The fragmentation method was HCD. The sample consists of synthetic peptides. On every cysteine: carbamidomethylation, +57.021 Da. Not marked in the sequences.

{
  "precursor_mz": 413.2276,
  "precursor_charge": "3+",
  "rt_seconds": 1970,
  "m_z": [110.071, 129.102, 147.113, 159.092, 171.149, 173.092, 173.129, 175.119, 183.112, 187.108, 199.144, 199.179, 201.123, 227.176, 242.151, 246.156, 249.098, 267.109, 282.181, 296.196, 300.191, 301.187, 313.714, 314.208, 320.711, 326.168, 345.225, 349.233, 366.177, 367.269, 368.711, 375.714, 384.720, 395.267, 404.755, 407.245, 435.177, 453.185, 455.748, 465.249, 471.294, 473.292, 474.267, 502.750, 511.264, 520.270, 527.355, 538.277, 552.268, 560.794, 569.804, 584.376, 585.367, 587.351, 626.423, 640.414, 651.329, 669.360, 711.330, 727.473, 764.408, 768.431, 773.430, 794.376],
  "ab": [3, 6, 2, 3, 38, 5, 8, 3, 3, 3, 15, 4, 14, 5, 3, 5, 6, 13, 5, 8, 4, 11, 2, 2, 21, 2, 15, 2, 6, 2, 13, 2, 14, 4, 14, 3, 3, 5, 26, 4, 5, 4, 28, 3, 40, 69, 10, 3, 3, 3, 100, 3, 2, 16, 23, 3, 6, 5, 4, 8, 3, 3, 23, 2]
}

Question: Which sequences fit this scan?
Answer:
1. VVEHWIEVAR | 99%

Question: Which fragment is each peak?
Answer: 569.804 [y9++] | 520.270 [y8++] | 511.264 [y8-H2O++] | 171.149 [a2+] | 474.267 [y4+] | 455.748 [y7++] | 773.430 [y6+] | 587.351 [y5+] | 345.225 [y3+] | 199.144 [b2+] | 267.109 [internal EH] | 249.098 [internal EH-H2O] | 366.177 [internal VEH] | 651.329 [b5+] | 246.156 [y2+] | 453.185 [internal EHW] | 300.191 [a3+] | 465.249 [b4+] | 175.119 [y1+] | 764.408 [b6+] | 110.071 [H immonium] | 560.794 [y9-H2O++] | 159.092 [W immonium] | 435.177 [internal EHW-H2O] | 326.168 [b5++]

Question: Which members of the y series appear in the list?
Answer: y1, y2, y3, y4, y5, y6, y7, y8 and y9.

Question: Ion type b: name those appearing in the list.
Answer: b2, b4, b5 and b6.

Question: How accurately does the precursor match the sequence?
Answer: The calculated m/z comes out at 413.2278, for an error of -0.4 ppm.

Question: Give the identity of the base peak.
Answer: m/z 569.804 represents y9++, namely the last 9 residues (VEHWIEVAR), charge 2+.